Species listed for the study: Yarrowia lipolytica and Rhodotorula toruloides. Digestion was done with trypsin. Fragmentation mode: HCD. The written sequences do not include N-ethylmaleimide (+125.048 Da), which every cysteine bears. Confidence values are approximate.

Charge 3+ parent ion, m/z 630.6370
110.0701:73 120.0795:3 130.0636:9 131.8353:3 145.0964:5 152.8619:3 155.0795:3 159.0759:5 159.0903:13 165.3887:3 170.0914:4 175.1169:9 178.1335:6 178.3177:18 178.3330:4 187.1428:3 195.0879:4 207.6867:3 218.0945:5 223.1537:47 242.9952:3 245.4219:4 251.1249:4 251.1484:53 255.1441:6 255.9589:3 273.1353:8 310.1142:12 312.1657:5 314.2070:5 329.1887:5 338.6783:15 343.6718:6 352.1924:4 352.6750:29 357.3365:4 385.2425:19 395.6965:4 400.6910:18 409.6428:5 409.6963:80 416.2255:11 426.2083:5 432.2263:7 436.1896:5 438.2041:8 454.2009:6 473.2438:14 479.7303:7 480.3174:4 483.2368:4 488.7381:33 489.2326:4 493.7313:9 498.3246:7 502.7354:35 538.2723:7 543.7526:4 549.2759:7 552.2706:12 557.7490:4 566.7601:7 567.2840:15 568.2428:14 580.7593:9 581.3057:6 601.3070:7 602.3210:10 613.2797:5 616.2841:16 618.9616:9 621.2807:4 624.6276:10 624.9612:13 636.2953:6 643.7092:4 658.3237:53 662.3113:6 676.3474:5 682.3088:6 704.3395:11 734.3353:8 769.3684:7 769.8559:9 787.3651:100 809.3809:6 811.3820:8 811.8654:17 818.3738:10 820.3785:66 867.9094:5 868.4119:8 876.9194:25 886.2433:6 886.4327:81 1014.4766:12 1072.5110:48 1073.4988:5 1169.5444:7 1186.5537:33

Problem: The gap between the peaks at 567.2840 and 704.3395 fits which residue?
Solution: A difference of 137.0555 is observed; it matches histidine (H), residue mass 137.0589.

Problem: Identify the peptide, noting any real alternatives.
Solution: HLTASGHNWVEGQGSGPR (very high)

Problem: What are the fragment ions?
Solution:
m/z 787.37: y8
m/z 886.43: y9
m/z 409.70: b8(2+)
m/z 110.07: immonium H
m/z 820.38: y16(2+)
m/z 658.32: y7
m/z 251.15: b2
m/z 1072.51: y10
m/z 223.15: a2
m/z 502.74: b9(2+)
m/z 1186.55: y11
m/z 352.68: b7(2+)
m/z 876.92: y17(2+)
m/z 400.69: b8-H2O(2+)
m/z 811.87: y16-NH3(2+)
m/z 567.28: b6
m/z 473.24: y5
m/z 624.96: p-NH3(3+)
m/z 159.09: immonium W
m/z 552.27: b10(2+)
m/z 416.23: y4
m/z 704.34: b7
m/z 624.63: p-H2O(3+)
m/z 769.86: y15(2+)
m/z 493.73: b9-H2O(2+)
m/z 175.12: y1
m/z 868.41: y17-H2O(2+) iso1
m/z 734.34: y14(2+)
m/z 549.28: b6-H2O
m/z 601.31: y6
m/z 636.30: b12-H2O(2+)
m/z 682.31: y13-NH3(2+)
m/z 343.67: b7-H2O(2+)
m/z 662.31: y12(2+)
m/z 255.14: y2-NH3
m/z 676.35: a7
m/z 867.91: y17-H2O(2+)
m/z 159.08: int. AS
m/z 329.19: y3
m/z 312.17: y3-NH3
m/z 195.09: int. GH
m/z 543.75: b10-NH3(2+)
m/z 352.19: b3
m/z 155.08: int. GP